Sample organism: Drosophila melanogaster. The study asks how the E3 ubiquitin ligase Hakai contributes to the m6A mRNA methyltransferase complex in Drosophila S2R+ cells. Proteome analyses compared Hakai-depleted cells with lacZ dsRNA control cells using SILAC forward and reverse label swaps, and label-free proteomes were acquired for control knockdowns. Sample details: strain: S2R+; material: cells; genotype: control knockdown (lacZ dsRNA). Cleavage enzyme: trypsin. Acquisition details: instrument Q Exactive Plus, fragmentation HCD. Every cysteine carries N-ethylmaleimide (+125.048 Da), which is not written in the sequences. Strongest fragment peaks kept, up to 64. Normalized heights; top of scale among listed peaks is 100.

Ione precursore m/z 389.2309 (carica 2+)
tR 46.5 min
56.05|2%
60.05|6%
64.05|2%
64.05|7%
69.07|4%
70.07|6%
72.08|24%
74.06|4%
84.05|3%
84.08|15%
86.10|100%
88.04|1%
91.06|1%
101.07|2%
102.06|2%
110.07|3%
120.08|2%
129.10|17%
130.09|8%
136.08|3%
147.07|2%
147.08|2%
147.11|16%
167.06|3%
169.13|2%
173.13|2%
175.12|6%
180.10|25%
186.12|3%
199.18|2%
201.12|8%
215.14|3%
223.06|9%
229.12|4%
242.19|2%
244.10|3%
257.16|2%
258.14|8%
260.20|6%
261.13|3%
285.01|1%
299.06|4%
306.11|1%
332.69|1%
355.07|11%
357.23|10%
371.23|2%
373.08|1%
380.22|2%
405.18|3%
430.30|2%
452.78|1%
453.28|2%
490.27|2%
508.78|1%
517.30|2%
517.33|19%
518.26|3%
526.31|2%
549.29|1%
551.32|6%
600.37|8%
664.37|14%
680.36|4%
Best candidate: IM(ox)SAVIK (99%)
Mods: oxidation on M2
Monoisotopic mass: 776.4466 Da
Mass error: +0.8 ppm
Share of listed intensity explained: 64%
Cleavages seen: 5 of 6
Protein: ATP-dependent helicase brm (brm, P25439)
Protein positions: 1433-1439
Protein's organism: Drosophila melanogaster
Order not shown by the fragments: A4-V5
Assignments:
* 60.05 = imm(S)
* 72.08 = imm(V)
* 84.08 = imm(K-NH3)
* 86.10 = imm(L/I)
* 129.10 = y1-H2O
* 130.09 = y1-NH3
* 147.11 = y1
* 242.19 = y2-H2O
* 258.14 = int. SAV
* 260.20 = y2
* 261.13 = b2
* 306.11 = int. M(ox)SA
* 332.69 = y6++
* 357.23 = parent-CH4SO++
* 371.23 = int. SAVI
* 380.22 = parent-H2O++
* 405.18 = int. M(ox)SAV
* 430.30 = y4
* 490.27 = a5
* 517.33 = y5
* 518.26 = b5
* 600.37 = y6-CH4SO
* 664.37 = y6